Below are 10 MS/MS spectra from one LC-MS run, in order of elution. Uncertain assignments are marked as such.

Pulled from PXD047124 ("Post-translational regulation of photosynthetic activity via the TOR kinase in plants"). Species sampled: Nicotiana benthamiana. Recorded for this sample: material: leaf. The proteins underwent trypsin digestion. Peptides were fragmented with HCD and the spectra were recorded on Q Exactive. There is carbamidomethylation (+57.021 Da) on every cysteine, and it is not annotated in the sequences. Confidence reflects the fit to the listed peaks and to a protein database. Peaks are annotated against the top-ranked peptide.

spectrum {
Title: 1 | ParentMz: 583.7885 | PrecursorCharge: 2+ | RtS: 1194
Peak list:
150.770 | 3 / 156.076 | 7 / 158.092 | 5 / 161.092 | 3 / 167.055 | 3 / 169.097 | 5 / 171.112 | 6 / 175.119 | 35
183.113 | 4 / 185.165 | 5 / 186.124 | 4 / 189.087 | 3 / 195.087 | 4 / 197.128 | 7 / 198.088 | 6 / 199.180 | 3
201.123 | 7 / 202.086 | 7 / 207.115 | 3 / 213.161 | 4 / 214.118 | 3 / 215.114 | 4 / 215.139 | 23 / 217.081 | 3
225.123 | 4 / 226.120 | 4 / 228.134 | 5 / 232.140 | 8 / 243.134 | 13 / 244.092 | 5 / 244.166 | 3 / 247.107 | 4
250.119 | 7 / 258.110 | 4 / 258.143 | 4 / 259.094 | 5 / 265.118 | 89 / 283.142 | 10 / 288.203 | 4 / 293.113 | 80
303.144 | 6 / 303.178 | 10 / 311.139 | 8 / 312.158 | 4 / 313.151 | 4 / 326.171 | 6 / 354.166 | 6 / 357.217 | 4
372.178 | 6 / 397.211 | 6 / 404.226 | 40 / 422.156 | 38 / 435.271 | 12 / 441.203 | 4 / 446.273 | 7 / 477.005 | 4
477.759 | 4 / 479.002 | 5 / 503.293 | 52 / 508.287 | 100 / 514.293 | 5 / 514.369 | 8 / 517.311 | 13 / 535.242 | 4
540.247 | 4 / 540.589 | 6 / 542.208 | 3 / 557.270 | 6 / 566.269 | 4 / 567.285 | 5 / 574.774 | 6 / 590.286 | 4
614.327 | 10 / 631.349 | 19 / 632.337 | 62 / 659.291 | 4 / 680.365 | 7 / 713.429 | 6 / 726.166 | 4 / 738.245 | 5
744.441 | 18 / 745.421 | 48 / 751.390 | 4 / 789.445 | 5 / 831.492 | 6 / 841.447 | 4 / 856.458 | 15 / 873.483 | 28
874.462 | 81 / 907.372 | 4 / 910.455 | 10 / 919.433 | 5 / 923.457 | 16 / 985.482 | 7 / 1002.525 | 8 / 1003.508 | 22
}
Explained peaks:
- 158.092: y1-NH3
- 175.119: y1
- 183.113: int VT-H2O
- 201.123: int VT
- 215.114: y2-NH3
- 215.139: int EL-CO
- 225.123: int EL-H2O
- 232.140: y2
- 243.134: int EL
- 259.094: int EE
- 265.118: a2
- 293.113: b2
- 303.178: y3
- 354.166: int EEL-H2O
- 372.178: int EEL
- 404.226: y4
- 422.156: b3
- 503.293: y5
- 535.242: b4
- 614.327: y6-H2O
- 632.337: y6
- 745.421: y7
- 856.458: y8-H2O
- 874.462: y8
- 1003.508: y9
Likeliest peptide: YEELQ(+0.98)VTAGR - very high
Molecular formula: C50H79N13O19
Precursor error: +0.8 ppm
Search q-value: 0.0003
Residues the ladder does not order: none

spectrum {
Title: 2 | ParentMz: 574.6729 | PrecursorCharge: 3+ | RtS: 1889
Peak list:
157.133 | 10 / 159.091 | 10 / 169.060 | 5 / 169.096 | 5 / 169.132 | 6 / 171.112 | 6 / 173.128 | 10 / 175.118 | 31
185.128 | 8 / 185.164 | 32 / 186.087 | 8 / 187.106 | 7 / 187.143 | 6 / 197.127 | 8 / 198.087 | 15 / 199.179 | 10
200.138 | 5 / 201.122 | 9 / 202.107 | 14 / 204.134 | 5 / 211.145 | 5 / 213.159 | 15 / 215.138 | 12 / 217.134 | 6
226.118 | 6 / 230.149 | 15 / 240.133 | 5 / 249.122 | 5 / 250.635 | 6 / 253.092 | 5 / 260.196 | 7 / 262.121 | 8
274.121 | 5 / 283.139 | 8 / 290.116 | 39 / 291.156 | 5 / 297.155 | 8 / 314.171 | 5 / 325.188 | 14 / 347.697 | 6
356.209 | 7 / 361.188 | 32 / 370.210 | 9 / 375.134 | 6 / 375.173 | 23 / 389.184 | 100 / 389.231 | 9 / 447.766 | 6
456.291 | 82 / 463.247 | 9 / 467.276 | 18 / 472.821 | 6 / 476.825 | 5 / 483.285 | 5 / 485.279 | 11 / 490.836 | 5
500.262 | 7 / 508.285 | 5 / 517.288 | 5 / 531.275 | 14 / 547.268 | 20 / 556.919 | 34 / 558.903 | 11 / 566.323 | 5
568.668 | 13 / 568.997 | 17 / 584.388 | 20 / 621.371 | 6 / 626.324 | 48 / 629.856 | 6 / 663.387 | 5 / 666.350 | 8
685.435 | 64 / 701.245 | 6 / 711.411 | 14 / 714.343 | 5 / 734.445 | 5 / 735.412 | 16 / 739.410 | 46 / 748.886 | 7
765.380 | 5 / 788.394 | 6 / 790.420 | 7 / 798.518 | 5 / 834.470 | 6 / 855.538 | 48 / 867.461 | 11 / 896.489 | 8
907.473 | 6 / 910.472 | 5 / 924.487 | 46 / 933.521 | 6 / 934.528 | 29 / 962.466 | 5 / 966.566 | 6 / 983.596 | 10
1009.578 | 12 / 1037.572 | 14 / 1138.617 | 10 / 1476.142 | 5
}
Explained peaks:
- 175.118: y1
- 213.159: a2
- 370.210: b6++
- 456.291: y4
- 568.668: prec-H2O+++
- 568.997: prec-NH3+++
- 584.388: y5
- 626.324: b5
- 685.435: y6
- 711.411: a6
- 739.410: b6
- 798.518: y7
- 855.538: y8
- 867.461: b7
- 896.489: a8
- 924.487: b8
- 966.566: y9-NH3
- 983.596: y9
- 1009.578: a9
- 1037.572: b9
- 1138.617: b10
Likeliest peptide: (+27.99)-VLRDNIQGITKPAIR - low

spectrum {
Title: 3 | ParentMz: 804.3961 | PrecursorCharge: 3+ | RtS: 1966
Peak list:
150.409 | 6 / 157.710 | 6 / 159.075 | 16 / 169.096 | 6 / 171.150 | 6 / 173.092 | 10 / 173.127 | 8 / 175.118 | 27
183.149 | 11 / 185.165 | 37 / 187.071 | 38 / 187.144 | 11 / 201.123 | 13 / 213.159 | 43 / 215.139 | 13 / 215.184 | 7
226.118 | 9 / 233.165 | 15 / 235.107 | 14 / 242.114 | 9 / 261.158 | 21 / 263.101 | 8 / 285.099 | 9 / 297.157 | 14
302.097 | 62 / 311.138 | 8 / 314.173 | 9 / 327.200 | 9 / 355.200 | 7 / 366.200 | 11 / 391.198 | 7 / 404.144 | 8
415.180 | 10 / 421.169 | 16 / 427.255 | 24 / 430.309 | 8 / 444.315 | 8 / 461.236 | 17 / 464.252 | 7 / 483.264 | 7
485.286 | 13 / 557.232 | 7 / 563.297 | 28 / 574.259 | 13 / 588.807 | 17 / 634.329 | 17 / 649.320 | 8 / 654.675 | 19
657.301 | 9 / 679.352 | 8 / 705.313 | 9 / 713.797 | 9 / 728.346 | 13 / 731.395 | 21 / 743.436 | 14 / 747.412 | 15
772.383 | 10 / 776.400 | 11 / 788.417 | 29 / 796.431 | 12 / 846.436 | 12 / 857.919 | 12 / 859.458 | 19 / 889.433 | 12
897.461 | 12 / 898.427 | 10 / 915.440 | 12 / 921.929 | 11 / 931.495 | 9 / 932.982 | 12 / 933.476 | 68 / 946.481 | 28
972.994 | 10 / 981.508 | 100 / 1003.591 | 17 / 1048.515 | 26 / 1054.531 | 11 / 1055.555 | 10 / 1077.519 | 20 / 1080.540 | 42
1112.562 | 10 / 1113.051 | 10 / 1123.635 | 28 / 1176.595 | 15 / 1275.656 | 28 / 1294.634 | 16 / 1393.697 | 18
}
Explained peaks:
- 159.075: a2
- 175.118: y1
- 187.071: b2
- 297.157: int PAQ
- 302.097: b3
- 314.173: int ELA
- 391.198: int NYI
- 415.180: int DGEL
- 563.297: y4
- 574.259: int PAQNY
- 588.807: y10++
- 634.329: y5
- 747.412: y6
- 776.400: y13++
- 897.461: y15++
- 915.440: b17-H2O++
- 932.982: y16++
- 933.476: y8
- 972.994: y17-NH3++
- 981.508: y17++
- 1048.515: y9
- 1112.562: y19++
- 1176.595: y10
- 1275.656: y11
Likeliest peptide: GEDFPAQNYIVKDGELAPQYR with an M+1 precursor - very high
Molecular formula: C108H160N28O35
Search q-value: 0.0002
Residues the ladder does not order: G1-E2, Q7-N8, Y9-I10, G14-E15, P18-Y20

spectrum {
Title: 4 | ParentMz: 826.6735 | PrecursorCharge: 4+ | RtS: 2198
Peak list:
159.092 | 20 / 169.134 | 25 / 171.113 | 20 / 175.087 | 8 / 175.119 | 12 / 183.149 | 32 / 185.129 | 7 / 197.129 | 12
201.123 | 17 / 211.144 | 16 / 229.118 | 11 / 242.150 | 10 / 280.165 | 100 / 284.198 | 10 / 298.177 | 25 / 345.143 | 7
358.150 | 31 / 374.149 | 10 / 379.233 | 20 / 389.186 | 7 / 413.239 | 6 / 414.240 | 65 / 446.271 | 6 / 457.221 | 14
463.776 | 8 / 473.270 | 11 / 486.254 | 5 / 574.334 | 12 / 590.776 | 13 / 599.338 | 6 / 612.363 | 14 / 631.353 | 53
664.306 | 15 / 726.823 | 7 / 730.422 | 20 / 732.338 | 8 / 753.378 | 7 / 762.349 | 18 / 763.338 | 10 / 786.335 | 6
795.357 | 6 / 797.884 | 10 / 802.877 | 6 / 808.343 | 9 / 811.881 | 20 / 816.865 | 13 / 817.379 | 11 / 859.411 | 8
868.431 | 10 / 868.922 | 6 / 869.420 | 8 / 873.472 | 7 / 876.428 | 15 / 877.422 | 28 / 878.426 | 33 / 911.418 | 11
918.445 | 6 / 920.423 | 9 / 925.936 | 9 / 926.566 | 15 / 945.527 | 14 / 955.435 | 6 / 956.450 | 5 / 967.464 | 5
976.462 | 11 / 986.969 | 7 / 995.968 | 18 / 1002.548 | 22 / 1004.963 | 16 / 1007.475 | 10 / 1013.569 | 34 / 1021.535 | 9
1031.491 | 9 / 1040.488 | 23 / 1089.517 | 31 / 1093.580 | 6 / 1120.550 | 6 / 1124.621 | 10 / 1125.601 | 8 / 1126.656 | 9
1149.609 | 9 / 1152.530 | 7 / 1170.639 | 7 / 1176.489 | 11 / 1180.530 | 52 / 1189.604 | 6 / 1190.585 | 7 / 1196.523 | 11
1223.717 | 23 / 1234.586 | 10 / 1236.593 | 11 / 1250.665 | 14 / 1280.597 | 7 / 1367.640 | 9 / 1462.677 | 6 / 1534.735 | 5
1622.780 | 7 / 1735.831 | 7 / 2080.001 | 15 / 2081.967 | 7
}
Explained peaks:
- 171.113: b2
- 175.119: y1
- 242.150: b3
- 280.165: int PIS-H2O
- 298.177: int PIS
- 345.143: int DTGA
- 389.186: b4
- 414.240: y9++
- 446.271: y4
- 463.776: y10++
- 574.334: y6
- 612.363: y13++
- 631.353: y7
- 730.422: y8
- 1013.569: y11
- 1126.656: y12
- 1223.717: y13
Likeliest peptide: AVAM(+15.99)SATEGLTRGMEVIDTGAPISVPVGGATLGR with an M+3 precursor - moderate / AVAMSATEGLTRGM(+15.99)EVIDTGAPISVPVGGATLGR with an M+3 precursor - very low

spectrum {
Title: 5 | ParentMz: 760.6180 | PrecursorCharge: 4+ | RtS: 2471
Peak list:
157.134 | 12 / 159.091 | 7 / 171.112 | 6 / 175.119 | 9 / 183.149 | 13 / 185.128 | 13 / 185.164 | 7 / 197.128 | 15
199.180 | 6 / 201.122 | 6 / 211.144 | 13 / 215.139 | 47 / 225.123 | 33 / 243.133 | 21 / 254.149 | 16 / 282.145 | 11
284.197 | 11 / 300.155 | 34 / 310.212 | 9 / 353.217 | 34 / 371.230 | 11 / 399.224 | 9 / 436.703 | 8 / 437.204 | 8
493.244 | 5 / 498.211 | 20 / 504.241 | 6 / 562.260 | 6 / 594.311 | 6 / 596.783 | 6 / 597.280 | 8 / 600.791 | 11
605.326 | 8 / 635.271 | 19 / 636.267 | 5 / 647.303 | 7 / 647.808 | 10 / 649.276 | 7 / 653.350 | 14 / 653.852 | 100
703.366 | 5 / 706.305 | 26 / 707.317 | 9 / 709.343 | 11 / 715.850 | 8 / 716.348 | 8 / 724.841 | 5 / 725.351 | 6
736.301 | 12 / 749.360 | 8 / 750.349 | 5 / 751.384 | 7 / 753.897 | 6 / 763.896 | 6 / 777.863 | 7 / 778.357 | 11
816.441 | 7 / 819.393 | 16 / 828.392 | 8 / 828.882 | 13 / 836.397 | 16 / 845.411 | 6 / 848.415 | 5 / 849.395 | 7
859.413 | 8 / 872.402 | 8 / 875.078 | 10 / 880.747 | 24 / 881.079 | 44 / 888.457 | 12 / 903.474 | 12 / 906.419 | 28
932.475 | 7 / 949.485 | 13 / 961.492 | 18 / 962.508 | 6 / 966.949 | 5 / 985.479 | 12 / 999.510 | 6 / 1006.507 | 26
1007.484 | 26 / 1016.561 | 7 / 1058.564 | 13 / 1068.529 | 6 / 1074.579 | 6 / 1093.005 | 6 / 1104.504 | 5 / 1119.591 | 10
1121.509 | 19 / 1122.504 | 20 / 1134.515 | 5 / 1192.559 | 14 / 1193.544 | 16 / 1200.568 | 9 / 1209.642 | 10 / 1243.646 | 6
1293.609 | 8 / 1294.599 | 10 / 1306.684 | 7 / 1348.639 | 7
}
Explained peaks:
- 175.119: y1
- 215.139: a2
- 225.123: b2-H2O
- 243.133: b2
- 254.149: int GVP
- 282.145: b3-H2O
- 300.155: b3
- 310.212: int VPI
- 371.230: a4
- 399.224: b4
- 498.211: y3
- 504.241: y8++
- 594.311: int PIVM(+15.99)H
- 596.783: y10++
- 597.280: y10++ isotope
- 635.271: y4
- 647.303: y11++
- 647.808: y11++ isotope
- 706.305: y5
- 749.360: y13++
- 777.863: y14++
- 819.393: y6
- 828.392: y15++
- 880.747: y23+++
- 881.079: y23+++ isotope
- 906.419: y7
- 1007.484: y8
- 1104.504: y9-NH3
- 1121.509: y9
- 1122.504: y9 isotope
- 1192.559: y10
- 1293.609: y11
Likeliest peptide: ELGVPIVM(+15.99)HDYLTGGFTANTSLAHYCR with an M+1 precursor - moderate

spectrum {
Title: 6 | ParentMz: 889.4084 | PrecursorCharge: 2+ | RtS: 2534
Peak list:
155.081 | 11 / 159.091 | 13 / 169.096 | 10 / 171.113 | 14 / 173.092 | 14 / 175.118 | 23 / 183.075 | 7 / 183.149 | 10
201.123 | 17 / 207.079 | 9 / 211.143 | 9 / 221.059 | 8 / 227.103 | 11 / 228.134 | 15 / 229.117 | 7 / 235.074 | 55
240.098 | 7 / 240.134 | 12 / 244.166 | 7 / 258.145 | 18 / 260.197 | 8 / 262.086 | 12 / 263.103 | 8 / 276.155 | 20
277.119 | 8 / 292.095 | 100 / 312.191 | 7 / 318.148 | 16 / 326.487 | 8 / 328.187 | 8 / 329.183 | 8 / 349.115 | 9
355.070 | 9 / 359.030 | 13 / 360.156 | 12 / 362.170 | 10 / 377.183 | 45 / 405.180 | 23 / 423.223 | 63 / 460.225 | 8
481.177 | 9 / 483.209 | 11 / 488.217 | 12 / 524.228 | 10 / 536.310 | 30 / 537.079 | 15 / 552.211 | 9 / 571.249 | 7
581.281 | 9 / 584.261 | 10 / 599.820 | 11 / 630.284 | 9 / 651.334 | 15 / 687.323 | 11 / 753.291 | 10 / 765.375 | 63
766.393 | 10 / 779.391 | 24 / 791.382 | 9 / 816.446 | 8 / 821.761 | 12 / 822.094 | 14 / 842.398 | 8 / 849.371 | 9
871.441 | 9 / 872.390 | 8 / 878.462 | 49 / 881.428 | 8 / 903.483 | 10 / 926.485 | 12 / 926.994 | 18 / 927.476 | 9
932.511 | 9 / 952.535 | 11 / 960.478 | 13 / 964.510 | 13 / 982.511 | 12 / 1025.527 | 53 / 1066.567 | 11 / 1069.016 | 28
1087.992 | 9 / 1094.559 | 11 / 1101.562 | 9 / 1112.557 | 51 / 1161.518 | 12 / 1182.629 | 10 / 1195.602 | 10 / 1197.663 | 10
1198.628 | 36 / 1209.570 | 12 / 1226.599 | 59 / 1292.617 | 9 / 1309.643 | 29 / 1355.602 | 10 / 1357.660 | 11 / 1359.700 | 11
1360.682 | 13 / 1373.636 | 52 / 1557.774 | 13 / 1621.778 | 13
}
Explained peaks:
- 171.113: int GI
- 201.123: int DI-CO
- 207.079: a2
- 221.059: int M(+31.99)G
- 228.134: int IN
- 229.117: int DI
- 235.074: b2
- 258.145: y2-H2O
- 262.086: int M(+15.99)N
- 276.155: y2
- 277.119: int FE
- 292.095: b3
- 318.148: int GIM(+15.99)
- 349.115: int M(+15.99)NS
- 377.183: a4
- 405.180: b4
- 423.223: y3
- 481.177: int M(+31.99)GIM(+15.99)
- 488.217: b5-CH4SO
- 536.310: y4
- 552.211: b5
- 651.334: y5
- 687.323: y11++
- 753.291: b7
- 765.375: y6
- 878.462: y7
- 1025.527: y8
- 1094.559: y9-H2O
- 1112.557: y9
- 1209.570: y10-NH3
- 1226.599: y10
- 1309.643: y11-CH4SO
- 1355.602: b12
- 1373.636: y11
Likeliest peptide: AM(+31.99)GIM(+15.99)NSFINDIFEK - high
Molecular formula: C77H120N18O26S2
Precursor error: -2.3 ppm
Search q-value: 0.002
Residues the ladder does not order: A1-M2, E14-K15

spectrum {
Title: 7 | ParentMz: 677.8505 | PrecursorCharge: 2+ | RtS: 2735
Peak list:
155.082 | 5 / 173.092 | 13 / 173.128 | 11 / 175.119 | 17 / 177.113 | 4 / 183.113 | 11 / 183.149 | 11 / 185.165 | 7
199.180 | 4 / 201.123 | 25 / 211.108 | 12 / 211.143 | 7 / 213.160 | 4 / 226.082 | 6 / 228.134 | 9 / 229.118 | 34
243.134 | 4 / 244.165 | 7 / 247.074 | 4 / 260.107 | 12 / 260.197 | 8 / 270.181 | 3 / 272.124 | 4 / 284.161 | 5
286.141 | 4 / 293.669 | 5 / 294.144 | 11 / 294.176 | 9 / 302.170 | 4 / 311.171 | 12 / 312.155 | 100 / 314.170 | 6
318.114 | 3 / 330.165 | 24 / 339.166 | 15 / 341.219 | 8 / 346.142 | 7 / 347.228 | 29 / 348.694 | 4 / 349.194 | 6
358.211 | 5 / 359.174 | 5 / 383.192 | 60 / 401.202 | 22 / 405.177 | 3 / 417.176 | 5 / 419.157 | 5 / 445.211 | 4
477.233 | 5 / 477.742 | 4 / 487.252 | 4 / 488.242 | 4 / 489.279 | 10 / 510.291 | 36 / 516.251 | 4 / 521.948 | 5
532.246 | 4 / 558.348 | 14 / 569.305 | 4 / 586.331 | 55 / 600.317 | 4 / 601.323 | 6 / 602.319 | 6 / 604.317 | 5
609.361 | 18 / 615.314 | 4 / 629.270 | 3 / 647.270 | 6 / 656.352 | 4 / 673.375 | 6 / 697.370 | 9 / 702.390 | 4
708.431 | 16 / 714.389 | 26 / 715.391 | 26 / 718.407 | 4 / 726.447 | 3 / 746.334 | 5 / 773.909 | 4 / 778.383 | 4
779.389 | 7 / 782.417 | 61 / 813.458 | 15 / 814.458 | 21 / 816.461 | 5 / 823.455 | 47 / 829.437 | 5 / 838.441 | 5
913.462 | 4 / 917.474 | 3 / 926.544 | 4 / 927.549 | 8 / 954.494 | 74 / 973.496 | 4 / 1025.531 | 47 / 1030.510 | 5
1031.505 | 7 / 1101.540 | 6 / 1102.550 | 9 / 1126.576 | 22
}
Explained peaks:
- 155.082: int TA-H2O
- 173.092: int TA
- 201.123: a2
- 211.108: b2-H2O
- 229.118: b2
- 247.074: int MD
- 260.197: y2
- 302.170: a3
- 312.155: b3-H2O
- 314.170: int DVV
- 318.114: int AMD
- 330.165: b3
- 346.142: int MDV
- 347.228: y3
- 383.192: b4-H2O
- 401.202: b4
- 417.176: int AMDV
- 419.157: int TAMD
- 445.211: int MDVV
- 477.233: int DVVY
- 510.291: y4
- 532.246: b5
- 604.317: y11-H2O++
- 609.361: y5
- 647.270: b6
- 708.431: y6
- 746.334: b7
- 823.455: y7
- 954.494: y8
- 1025.531: y9
- 1126.576: y10
Likeliest peptide: (+27.99)-TVTAMDVVYSLK - high
Molecular formula: C60H99N13O20S
Precursor error: +1.1 ppm
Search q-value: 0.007
Residues the ladder does not order: T1-V2, L11-K12

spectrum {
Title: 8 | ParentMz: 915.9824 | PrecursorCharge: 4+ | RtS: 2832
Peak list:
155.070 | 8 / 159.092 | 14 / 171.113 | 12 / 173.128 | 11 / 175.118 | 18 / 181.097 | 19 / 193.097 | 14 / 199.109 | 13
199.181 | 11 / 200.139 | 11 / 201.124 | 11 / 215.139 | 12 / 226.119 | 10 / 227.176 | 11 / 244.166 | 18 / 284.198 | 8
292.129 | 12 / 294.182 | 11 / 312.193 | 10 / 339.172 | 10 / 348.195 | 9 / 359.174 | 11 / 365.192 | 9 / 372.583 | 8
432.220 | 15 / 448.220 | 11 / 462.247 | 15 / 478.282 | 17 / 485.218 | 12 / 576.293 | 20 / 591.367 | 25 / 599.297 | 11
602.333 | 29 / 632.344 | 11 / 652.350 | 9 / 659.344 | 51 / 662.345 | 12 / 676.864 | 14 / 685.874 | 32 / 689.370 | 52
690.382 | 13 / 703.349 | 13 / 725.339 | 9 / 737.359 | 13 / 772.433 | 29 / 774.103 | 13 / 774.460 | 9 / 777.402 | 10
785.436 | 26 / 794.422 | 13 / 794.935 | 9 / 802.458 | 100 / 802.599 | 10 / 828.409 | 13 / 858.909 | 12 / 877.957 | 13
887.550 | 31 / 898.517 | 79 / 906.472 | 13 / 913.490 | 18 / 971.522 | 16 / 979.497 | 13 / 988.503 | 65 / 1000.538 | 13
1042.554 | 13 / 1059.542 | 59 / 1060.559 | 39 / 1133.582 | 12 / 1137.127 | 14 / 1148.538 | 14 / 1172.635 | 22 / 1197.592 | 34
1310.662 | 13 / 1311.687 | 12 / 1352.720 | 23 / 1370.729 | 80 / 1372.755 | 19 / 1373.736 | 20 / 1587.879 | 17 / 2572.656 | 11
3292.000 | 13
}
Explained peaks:
- 175.118: y1
- 284.198: int LLG
- 294.182: int PTL-H2O
- 312.193: int PTL
- 359.174: b3-H2O
- 432.220: y3
- 448.220: b4
- 602.333: y5
- 659.344: y6
- 676.864: y13-H2O++
- 685.874: y13++
- 772.433: y7
- 785.436: b15-H2O++
- 794.422: b15++
- 877.957: b17-NH3++
- 913.490: b18-NH3++
- 971.522: b19++
- 979.497: y19-H2O++
- 988.503: y9
- 1059.542: y10
- 1148.538: b11
- 1172.635: y11
- 1352.720: y13-H2O
- 1370.729: y13
- 1587.879: b15
Likeliest peptide: FTQANSEVSALLGRIPSAVGYQPTLATDLGGLQER with an M+1 precursor - high
Molecular formula: C160H259N45O53
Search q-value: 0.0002
Residues the ladder does not order: F1-A4, N5-L11, L12-I15, P16-V19, G20-Q22, P23-T24, T27-D28, G31-L32, Q33-E34

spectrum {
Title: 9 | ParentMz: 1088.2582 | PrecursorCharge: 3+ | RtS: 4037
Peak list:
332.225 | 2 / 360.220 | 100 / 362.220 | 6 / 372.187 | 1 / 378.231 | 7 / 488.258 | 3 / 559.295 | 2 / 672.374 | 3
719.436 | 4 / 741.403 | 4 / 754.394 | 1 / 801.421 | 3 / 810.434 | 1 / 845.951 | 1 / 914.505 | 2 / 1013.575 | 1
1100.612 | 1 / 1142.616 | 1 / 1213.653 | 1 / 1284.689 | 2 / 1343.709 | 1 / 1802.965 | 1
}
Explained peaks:
- 372.187: b5
- 741.403: y14-H2O++
- 1343.709: b14
Likeliest peptide: VGSGAPVYLSAVLEYLAAEVLELAGNAARDNK with an M+2 precursor - low

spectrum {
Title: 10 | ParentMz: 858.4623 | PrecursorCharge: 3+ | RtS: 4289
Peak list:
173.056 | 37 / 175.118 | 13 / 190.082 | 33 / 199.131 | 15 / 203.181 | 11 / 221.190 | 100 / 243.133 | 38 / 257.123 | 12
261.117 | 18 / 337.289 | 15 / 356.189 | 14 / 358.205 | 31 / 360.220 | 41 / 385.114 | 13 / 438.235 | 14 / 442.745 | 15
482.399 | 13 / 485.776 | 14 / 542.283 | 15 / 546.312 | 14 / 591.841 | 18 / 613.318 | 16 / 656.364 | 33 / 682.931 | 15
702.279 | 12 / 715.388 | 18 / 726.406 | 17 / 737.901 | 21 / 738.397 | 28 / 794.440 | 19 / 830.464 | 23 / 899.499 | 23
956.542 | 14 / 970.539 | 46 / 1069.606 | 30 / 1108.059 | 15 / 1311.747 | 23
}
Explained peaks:
- 173.056: y2-NH3
- 190.082: y2
- 257.123: int GAGA
- 261.117: y3
- 356.189: b5
- 715.388: b8
- 899.499: b10
- 970.539: b11
- 1069.606: b12
- 1311.747: b14
Likeliest peptide: VGAGAPVYLAAVLEYLAAEVLELAGN - high
Molecular formula: C119H189N27O36
Precursor error: -5.4 ppm
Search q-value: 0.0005
Residues the ladder does not order: V1-A5, P6-Y8, L9-A10, L13-E14, Y15-L23, G25-N26